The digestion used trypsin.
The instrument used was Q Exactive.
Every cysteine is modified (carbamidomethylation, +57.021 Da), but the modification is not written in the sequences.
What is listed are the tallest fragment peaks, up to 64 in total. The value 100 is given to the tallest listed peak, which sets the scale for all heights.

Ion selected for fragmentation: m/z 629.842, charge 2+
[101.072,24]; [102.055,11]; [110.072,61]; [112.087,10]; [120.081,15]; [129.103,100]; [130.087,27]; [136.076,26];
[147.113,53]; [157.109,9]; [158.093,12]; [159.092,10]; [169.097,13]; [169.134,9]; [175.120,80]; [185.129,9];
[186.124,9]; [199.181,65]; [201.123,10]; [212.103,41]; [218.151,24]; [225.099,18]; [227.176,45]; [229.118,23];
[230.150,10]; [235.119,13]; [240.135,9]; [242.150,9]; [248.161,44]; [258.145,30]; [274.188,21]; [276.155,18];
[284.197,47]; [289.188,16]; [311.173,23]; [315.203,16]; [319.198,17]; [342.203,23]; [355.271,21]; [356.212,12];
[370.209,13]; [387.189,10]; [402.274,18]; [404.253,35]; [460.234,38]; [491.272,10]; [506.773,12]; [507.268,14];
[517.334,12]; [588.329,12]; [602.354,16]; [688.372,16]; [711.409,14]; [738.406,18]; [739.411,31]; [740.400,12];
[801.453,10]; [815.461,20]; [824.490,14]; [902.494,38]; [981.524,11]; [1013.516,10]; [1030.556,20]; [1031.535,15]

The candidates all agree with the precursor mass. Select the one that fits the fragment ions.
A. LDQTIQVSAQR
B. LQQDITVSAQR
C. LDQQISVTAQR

A
Matched b and y ions stand at 6 for A, 3 for B and 4 for C.

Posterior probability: 0.99
Assigned peaks:
  101.07 imm Q
  112.09 imm R-NH3
  157.11 y1-H2O+
  158.09 y1-NH3+
  175.12 y1+
  201.12 a2+
  229.12 b2+
  506.77 y9-H2O++
  507.27 y9-NH3++
  688.37 y6+
  801.45 y7+
  902.49 y8+
  1030.56 y9+